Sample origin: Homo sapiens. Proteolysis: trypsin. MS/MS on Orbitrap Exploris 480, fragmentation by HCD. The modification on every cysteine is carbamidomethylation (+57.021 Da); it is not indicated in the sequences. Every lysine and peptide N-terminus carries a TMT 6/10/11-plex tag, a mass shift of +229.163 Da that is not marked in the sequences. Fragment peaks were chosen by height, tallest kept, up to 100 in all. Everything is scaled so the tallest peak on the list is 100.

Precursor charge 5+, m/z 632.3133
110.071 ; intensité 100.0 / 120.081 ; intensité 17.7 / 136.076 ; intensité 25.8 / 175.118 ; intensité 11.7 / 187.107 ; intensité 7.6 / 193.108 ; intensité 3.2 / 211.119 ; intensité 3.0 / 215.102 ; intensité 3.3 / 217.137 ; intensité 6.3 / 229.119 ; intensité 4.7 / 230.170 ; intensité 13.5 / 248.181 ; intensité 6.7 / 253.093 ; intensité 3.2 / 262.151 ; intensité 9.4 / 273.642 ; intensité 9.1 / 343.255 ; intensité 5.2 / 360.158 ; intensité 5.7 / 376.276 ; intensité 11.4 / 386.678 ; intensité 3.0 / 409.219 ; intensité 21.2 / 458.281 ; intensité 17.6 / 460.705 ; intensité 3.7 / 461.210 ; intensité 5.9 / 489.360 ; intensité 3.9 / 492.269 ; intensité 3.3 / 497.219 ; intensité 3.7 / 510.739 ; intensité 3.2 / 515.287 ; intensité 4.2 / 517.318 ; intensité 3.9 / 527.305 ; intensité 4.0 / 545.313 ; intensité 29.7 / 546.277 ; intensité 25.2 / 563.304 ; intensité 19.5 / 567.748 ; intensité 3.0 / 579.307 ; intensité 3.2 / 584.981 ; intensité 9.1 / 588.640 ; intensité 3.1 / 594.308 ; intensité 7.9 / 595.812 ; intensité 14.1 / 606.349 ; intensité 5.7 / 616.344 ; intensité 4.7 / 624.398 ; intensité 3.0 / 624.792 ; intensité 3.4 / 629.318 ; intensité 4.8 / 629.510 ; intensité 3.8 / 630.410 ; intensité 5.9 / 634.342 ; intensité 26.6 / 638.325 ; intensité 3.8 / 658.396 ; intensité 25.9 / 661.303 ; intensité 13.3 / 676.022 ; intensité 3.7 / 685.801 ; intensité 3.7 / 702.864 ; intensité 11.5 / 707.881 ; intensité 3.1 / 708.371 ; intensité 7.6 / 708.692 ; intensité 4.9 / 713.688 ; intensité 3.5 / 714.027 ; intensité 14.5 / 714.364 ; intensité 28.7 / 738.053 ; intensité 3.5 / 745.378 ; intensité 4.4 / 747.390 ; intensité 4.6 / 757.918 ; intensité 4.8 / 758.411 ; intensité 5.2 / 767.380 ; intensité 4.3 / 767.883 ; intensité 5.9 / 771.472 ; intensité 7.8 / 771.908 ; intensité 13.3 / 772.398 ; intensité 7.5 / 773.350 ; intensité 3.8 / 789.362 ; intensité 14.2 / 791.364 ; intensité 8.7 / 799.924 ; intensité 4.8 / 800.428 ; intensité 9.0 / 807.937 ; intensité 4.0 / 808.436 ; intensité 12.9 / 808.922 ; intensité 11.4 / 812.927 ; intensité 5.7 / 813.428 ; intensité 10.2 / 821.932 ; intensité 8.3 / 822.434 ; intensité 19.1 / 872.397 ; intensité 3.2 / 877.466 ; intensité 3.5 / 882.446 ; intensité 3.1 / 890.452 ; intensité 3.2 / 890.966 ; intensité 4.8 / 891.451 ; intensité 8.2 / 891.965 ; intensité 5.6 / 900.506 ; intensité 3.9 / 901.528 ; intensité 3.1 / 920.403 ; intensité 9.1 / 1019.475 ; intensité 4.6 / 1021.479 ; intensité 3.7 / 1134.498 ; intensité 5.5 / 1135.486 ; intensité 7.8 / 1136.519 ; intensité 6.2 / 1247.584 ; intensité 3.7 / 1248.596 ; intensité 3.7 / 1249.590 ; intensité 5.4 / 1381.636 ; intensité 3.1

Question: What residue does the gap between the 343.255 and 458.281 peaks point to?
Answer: The interval measures 115.026 and matches aspartate (D), residue mass 115.027.

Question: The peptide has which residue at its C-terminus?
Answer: That is arginine (R).

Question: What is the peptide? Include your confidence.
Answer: IDSLLENDRQQTHMLDVMQDHFSR
Confidence: 99%

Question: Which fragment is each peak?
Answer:
| m/z | ion |
|---|---|
| 175.118 | y1 |
| 262.151 | y2 |
| 409.219 | y3 |
| 546.277 | y4 |
| 273.642 | y4 2+ |
| 661.303 | y5 |
| 789.362 | y6 |
| 920.403 | y7 |
| 460.705 | y7 2+ |
| 1019.475 | y8 |
| 1134.498 | y9 |
| 567.748 | y9 2+ |
| 1247.584 | y10 |
| 343.255 | b1 |
| 458.281 | b2 |
| 545.313 | b3 |
| 658.396 | b4 |
| 771.472 | b5 |
| 821.932 | b12 2+ |
| 713.688 | b16 3+ |
| 527.305 | b3-H2O |
| 634.342 | b9-H2O 2+ |
| 812.927 | b12-H2O 2+ |
| 517.318 | a3 |
| 187.107 | internal DV-CO |
| 215.102 | internal DV |
| 229.119 | internal LD |
| 253.093 | internal DH |
| 360.158 | internal MLD |
| 497.219 | internal HMLD |
| 110.071 | immonium H |
| 120.081 | immonium F |
| 230.170 | tag ion |
| 813.428 | b12-H2O 2+ M+1 |
| 1248.596 | y10 M+1 |
| 1249.590 | y10 M+2 |

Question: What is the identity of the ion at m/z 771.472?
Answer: m/z 771.472 is due to b5, that is, the first 5 residues (IDSLL), charge 1+.

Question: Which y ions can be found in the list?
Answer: y1, y2, y3, y4, y5, y6, y7, y8, y9 and y10.